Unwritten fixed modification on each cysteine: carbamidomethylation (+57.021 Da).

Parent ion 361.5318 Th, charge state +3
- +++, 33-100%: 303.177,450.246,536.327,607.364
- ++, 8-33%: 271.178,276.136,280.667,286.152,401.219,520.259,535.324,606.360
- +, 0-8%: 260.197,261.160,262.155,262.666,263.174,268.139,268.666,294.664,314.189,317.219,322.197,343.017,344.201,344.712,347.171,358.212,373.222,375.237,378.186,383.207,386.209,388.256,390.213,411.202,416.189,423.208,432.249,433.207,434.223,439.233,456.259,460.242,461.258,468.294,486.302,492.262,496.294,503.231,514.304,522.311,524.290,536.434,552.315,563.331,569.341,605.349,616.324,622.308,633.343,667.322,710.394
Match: M(+15.99)KPFIFGAR [0.99]
Bond coverage: 5 of 8
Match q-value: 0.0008
Protein match: Small ribosomal subunit protein uS2 (rpsB, Q1D1H9)
Species: Myxococcus xanthus
Order taken from the database: M1-K2, G7-R9
Assignments:
internal FI 261.160
b2 276.136
y3-NH3 286.152
y3 303.177
internal PFI 358.212
internal KPF 373.222
y4 450.246
b4-CH4SO 456.259
a4 492.262
b4-NH3 503.231
b4 520.259
y5 563.331
b5-CH4SO 569.341
a5 605.349
b5 633.343
y6 710.394
Probably co-isolated: LAFAGLK (2+, m/z 360.23): y2 260.197, y3 317.219, y4 388.256, y5 535.324, y6 606.360

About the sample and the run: The analysed material came from Myxococcus xanthus. Sample details: material: cells; treatment: biotin 100 µM and cephalexin 35 µg/ml; time: 4 h; medium: 1% CTT liquid medium; extract: streptavidin enrichment of biotinylated proteins, on-bead tryptic digest. The peptides result from digestion with trypsin. Setup: Orbitrap Exploris 480, HCD.